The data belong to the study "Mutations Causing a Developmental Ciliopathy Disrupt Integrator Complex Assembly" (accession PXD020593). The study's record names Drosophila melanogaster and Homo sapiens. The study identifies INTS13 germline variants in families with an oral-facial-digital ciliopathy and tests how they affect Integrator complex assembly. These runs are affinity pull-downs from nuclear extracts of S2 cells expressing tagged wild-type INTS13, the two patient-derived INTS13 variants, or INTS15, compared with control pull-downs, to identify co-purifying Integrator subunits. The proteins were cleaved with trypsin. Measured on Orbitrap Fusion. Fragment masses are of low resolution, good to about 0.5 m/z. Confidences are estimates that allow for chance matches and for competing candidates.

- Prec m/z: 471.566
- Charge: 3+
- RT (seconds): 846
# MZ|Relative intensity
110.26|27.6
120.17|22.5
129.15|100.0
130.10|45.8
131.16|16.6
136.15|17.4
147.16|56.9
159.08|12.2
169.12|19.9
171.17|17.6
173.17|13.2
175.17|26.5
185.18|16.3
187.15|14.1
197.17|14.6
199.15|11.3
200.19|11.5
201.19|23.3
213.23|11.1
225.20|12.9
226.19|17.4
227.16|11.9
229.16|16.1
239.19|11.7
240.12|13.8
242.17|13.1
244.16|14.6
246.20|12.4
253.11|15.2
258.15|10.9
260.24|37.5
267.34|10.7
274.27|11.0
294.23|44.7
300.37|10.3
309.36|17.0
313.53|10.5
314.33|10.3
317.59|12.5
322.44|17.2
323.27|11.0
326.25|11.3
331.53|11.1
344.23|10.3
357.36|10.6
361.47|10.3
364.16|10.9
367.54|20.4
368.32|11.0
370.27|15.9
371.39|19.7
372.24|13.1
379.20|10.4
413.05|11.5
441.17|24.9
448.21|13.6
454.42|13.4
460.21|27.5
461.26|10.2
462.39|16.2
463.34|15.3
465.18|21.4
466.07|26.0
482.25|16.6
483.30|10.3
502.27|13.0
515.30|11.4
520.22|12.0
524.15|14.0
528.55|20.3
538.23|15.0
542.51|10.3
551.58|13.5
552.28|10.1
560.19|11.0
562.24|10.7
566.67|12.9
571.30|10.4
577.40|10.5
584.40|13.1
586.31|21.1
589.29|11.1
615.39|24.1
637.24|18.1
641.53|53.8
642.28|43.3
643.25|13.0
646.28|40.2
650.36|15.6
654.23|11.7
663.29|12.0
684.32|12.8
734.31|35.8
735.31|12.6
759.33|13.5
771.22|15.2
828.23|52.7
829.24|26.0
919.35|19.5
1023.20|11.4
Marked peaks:
y1: 147.16
y2: 260.24
y5: 589.29
y6: 646.28
y7: 759.33
y8: 919.35
y10^2: 586.31
y11^2: 650.36
b2: 242.17
b5: 654.23
y1-18: 129.15
y11-18^2: 641.53
y4 or y8^2: 460.21
b10^2 or y10-18^2: 577.40
H immonium: 110.26
First choice: IQDHC[Carbamidomethyl]LGEAELK [confident, 99%]
PTMs: carbamidomethylation on C5 | Explained intensity: 25% | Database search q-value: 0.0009 | Precursor neutral mass: 1411.676 Da